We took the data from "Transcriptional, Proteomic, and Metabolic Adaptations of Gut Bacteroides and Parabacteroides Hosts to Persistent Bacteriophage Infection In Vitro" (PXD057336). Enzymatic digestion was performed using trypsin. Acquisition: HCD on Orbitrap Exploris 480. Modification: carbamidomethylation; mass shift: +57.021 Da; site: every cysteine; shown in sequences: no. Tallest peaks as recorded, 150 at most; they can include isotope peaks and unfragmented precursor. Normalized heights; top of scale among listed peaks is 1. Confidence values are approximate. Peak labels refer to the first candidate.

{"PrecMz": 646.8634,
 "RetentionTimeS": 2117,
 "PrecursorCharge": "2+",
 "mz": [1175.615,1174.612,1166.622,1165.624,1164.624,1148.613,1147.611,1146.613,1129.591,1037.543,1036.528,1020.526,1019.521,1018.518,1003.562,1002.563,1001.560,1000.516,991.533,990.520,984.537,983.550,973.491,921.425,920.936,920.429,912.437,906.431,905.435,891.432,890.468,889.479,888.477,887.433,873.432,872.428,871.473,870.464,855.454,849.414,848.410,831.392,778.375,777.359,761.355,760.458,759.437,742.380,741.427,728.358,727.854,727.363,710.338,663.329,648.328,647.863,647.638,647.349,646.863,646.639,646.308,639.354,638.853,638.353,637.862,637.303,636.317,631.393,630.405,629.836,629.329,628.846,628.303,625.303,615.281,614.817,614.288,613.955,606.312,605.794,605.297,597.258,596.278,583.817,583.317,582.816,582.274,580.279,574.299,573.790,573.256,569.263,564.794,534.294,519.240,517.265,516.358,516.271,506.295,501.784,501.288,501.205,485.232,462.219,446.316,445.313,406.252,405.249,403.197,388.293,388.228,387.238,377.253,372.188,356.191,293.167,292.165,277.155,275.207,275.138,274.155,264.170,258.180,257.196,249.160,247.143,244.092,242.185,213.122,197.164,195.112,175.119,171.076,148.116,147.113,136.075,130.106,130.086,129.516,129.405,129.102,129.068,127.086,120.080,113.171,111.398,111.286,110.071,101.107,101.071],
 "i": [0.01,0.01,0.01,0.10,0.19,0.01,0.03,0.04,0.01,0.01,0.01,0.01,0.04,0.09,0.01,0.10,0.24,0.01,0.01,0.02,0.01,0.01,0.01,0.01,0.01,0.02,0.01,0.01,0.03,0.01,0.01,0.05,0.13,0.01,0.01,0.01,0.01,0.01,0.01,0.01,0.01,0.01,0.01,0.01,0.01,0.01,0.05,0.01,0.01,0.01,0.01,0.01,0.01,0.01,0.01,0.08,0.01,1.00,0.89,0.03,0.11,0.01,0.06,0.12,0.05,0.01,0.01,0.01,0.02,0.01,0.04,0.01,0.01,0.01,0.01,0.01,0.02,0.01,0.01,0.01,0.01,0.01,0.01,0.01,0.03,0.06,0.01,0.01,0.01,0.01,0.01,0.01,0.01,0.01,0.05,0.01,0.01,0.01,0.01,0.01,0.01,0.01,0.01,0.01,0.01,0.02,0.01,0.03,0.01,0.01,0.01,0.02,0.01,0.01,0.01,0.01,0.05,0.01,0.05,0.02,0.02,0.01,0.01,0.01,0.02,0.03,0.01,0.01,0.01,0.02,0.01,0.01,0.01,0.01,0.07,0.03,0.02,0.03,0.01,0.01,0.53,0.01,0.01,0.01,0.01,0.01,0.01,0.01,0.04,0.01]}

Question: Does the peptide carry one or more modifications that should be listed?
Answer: Negative.

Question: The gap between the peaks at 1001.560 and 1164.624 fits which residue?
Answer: Measured gap 163.064 versus residue mass 163.063: a match to tyrosine (Y).

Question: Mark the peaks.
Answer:
| m/z | ion |
|---|---|
| 101.107 | a1 |
| 129.102 | y1-H2O |
| 130.086 | y1-NH3 |
| 136.075 | imm(Y) |
| 147.113 | y1 |
| 148.116 | y1 isotope |
| 242.185 | int(LK) |
| 244.092 | int(EN) |
| 249.160 | int(YI-CO) |
| 257.196 | y2-H2O |
| 258.180 | y2-NH3 |
| 264.170 | a2 |
| 274.155 | b2-H2O |
| 275.138 | b2-NH3 |
| 275.207 | y2 |
| 277.155 | int(YI) |
| 292.165 | b2 |
| 293.167 | b2 isotope |
| 356.191 | int(NAGL) |
| 377.253 | a3 |
| 387.238 | b3-H2O |
| 388.293 | y3 |
| 405.249 | b3 |
| 406.252 | b3 isotope |
| 445.313 | y4 |
| 446.316 | y4 isotope |
| 501.288 | y9++ |
| 506.295 | a4 |
| 517.265 | b4-NH3 |
| 534.294 | b4 |
| 574.299 | y10-NH3++ |
| 582.816 | y10++ |
| 583.317 | y10++ isotope |
| 583.817 | y10++ 2nd isotope |
| 637.862 | precursor-H2O++ |
| 638.353 | precursor-NH3++ |
| 638.853 | precursor-NH3++ isotope |
| 639.354 | precursor-NH3++ 2nd isotope |
| 646.863 | precursor++ |
| 663.329 | b5 |
| 741.427 | y7-H2O |
| 759.437 | y7 |
| 831.392 | b7-NH3 |
| 848.410 | b7 |
| 849.414 | b7 isotope |
| 870.464 | y8-H2O |
| 871.473 | y8-H2O isotope |
| 888.477 | y8 |
| 889.479 | y8 isotope |
| 905.435 | b8 |
| 906.431 | b8 isotope |
| 983.550 | y9-H2O |
| 984.537 | y9-NH3 |
| 990.520 | a9 |
| 1000.516 | b9-H2O |
| 1001.560 | y9 |
| 1002.563 | y9 isotope |
| 1003.562 | y9 2nd isotope |
| 1018.518 | b9 |
| 1019.521 | b9 isotope |
| 1020.526 | b9 2nd isotope |
| 1129.591 | b10-NH3 |
| 1146.613 | b10 |
| 1147.611 | b10 isotope |
| 1148.613 | b10 2nd isotope |
| 1164.624 | y10 |
| 1165.624 | y10 isotope |
| 1166.622 | y10 2nd isotope |

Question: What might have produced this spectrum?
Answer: KYIEENAGLKK, high, 99%

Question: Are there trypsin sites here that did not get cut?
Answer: The chain stayed uncut after K1 and K10, which makes 2.

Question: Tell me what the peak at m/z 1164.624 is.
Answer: m/z 1164.624 is y10: the last 10 residues (YIEENAGLKK), charge 1+.

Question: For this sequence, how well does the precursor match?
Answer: By calculation the m/z is 646.8641, which means an error of -1.0 ppm.

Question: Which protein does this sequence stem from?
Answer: Alanine--tRNA ligase (alaS, Q8A0M6, Bacteroides thetaiotaomicron), residues 732 to 742 (other genes whose proteins hold it: 2).